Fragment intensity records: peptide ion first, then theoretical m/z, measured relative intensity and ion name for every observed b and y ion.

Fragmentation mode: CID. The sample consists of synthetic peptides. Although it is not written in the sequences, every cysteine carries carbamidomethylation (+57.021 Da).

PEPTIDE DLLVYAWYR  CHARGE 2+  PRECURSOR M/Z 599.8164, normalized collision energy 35
758.362,100 "y5";
441.271,49 "b4";
857.430,46 "y6";
342.202,44 "b3";
970.515,18 "y7";
524.262,17 "y3";
229.118,16 "b2";
675.371,14 "b6";
338.182,12 "y2";
595.299,12 "y4";
485.761,11 "y7 2+";
861.451,11 "b7";
1024.514,5 "b8";
542.303,1 "y8 2+";
175.119,1 "y1";
298.153,1 "y4 2+";
429.219,1 "y6 2+";
604.334,1 "b5";
379.685,1 "y5 2+";
1083.599,1 "y8"

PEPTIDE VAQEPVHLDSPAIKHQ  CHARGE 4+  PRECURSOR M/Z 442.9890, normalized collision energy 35
557.293,100 "y15 3+";
171.113,11 "b2";
671.367,10 "y12 2+";
448.235,10 "y8 2+";
735.889,6 "y13 2+";
541.626,5 "b15 3+";
347.206,4 "y6 2+";
573.307,2 "y10 2+";
299.159,2 "y8 3+";
299.171,2 "b3";
693.404,2 "y6";
428.214,1 "b4";
147.076,1 "y1";
538.772,1 "b10 2+";
284.135,1 "y2";
412.230,1 "y3";
596.352,1 "y5";
622.817,1 "b12 2+";
622.841,1 "y11 2+";
780.436,1 "y7";
336.854,1 "y9 3+";
495.940,1 "b14 3+";
761.394,1 "b7";
624.335,1 "b6";
263.161,1 "y4 2+";
895.463,1 "y8";
298.679,1 "y5 2+";
587.299,1 "b11 2+";
679.359,1 "b13 2+";
415.563,1 "y11 3+";
743.407,1 "b14 2+";
1008.547,1 "y9";
799.918,1 "y14 2+";
199.455,1 "y5 3+";
206.619,1 "y3 2+";
138.082,1 "y3 3+";
1076.537,1 "b10";
1145.606,1 "y10";
874.478,1 "b8";
1244.627,1 "b12";
1244.675,1 "y11";
1357.711,1 "b13";
989.505,1 "b9";
1341.727,1 "y12"

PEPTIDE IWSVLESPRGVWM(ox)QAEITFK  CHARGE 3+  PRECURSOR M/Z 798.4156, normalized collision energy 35
1047.538,100 "y18 2+";
897.946,48 "y15 2+";
789.909,34 "y13 2+";
833.424,23 "y14 2+";
741.382,21 "y12 2+";
779.398,11 "b13 2+";
300.171,10 "b2";
983.487,9 "y8";
663.332,8 "y11 2+";
708.393,7 "y6";
1004.022,7 "y17 2+";
486.271,6 "b4";
728.398,6 "b6";
843.427,5 "b14 2+";
1068.584,5 "b9";
1050.533,5 "b18 2+";
599.355,4 "b5";
1140.578,4 "y19 2+";
1125.605,3 "b10";
585.287,3 "y9 2+";
395.229,3 "y3";
637.356,3 "y5";
836.451,3 "y7";
387.203,3 "b3";
878.946,3 "b15 2+";
508.313,3 "y4";
815.430,2 "b7";
1224.674,2 "b11";
1169.566,2 "y9";
563.306,1 "b10 2+";
492.247,1 "y8 2+";
294.181,1 "y2";
1268.634,1 "y10";
1325.656,1 "y11";
1410.753,1 "b12"

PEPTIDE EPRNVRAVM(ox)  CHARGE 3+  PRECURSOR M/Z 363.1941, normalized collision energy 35
336.159,100 "y3";
431.240,95 "y7 2+";
461.764,65 "b8 2+";
166.053,32 "y1";
227.103,10 "b2";
298.661,9 "b5 2+";
492.260,4 "y4";
265.122,3 "y2";
412.230,3 "b7 2+";
383.204,3 "b3";
249.127,2 "b4 2+";
192.106,2 "b3 2+";
596.315,1 "b5";
376.712,1 "b6 2+";
705.371,1 "y6";
497.247,1 "b4";
591.328,1 "y5";
246.634,1 "y4 2+"

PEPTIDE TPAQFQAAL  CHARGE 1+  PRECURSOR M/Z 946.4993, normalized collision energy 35
815.405,100 "b8";
744.367,58 "b7";
673.330,34 "b6";
545.272,17 "b5";
398.203,11 "b4";
677.362,7 "y6";
549.303,5 "y5";
748.399,5 "y7";
845.452,3 "y8";
402.235,1 "y4";
270.145,1 "b3"